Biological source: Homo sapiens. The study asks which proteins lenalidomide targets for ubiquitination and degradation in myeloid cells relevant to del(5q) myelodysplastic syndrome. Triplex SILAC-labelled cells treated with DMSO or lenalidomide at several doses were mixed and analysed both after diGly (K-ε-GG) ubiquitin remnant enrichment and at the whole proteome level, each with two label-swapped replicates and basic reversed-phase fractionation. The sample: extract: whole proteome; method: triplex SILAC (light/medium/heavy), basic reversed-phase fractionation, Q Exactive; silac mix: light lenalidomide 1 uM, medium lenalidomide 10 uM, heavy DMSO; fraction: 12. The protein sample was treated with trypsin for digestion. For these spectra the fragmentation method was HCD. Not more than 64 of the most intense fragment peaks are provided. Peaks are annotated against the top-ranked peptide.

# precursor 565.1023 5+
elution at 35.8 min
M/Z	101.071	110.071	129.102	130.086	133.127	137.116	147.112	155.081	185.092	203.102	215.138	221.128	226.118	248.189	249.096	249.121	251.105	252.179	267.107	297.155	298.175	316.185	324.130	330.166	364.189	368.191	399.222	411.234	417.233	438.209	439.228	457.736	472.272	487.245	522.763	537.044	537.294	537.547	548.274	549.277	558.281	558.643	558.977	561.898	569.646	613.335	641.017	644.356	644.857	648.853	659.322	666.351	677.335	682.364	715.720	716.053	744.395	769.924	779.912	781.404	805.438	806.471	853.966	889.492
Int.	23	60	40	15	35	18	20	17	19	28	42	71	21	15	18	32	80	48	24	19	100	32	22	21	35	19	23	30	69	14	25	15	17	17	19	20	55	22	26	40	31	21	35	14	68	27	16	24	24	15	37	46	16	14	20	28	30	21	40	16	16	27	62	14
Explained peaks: 569.646 is y(18)^3; 853.966 is y(18)^2; 110.071 is imm H; 537.294 is y(17)^3; 215.138 is y(4)-NH3^2; 549.277 is b(5); 129.102 is y(1)-H2O; 659.322 is b(6)-H2O; 558.281 is b(12)^2; 411.234 is int. GPKQ; 716.053 is y(24)^3 iso1; 806.471 is y(8); 613.335 is y(12)^2; 439.228 is int. PGAAAA; 267.107 is b(2); 101.071 is imm Q; 324.130 is b(3); 226.118 is int. PGA; 330.166 is b(6)-H2O^2; 769.924 is y(16)^2; 715.720 is y(24)^3; 147.112 is y(1); 368.191 is int. PGAAA; 297.155 is int. PGAA; 522.763 is b(11)^2; 249.096 is b(2)-H2O; 487.245 is b(10)^2; 472.272 is y(9)^2; 805.438 is y(17)^2; 677.335 is b(6); 648.853 is y(13)^2; 130.086 is y(1)-NH3; 889.492 is y(19)^2
Best candidate: (ac)-SHGPKQPGAAAAPAGGKAPGQHGGFVVTVK
Assignment confidence: highly likely
PTMs: acetylation on the N-terminus
Molecular formula: C125H197N39O36
Calculated mass: 2820.4783 Da
Error: -1.1 ppm
Cleavages seen: 14 of 29
Observed mass: 2820.475 Da
Residues the ladder does not order: S1-H2, P4-K5, P7-A10, G15-K17, P19-Q21, G23-V29